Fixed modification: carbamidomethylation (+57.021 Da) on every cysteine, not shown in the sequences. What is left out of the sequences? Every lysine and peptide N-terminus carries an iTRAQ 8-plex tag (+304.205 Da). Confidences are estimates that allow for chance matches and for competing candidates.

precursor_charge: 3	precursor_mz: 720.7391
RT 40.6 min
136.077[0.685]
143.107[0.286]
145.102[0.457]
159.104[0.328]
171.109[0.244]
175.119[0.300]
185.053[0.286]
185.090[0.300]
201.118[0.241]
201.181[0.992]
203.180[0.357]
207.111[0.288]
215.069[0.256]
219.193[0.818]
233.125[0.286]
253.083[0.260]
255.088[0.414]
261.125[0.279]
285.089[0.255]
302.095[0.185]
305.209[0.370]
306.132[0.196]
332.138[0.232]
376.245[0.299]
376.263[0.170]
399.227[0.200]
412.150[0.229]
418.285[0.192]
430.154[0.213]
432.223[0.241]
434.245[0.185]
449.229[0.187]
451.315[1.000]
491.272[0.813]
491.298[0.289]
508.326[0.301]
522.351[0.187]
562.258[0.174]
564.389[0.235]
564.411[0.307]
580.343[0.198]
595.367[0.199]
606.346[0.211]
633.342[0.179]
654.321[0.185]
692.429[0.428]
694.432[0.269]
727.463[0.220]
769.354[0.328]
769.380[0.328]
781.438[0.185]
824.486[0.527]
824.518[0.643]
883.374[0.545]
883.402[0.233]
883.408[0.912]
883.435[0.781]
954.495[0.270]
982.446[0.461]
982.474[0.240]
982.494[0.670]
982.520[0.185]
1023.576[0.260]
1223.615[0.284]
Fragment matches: {"y1+": 451.32, "y2+": 564.41, "y3+": 727.46, "y4+": 824.52, "b1+": 376.25, "b2+": 491.27, "b4+": 769.35, "b5+": 883.41, "b6+": 982.47, "b9+": 1223.62, "imm(Y)": 136.08, "cleaved tag": 305.21}
ID: ADYDNVIGALPYLK
Confidence in the match: very high, 99%
Chemical formula: C86[13C]14H158N22[15N]2O28 | Mass error: -6.2 ppm

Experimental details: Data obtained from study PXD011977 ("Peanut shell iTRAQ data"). Sample origin: Arachis hypogaea. Proteins were digested with trypsin. The peptides were measured on TripleTOF 5600.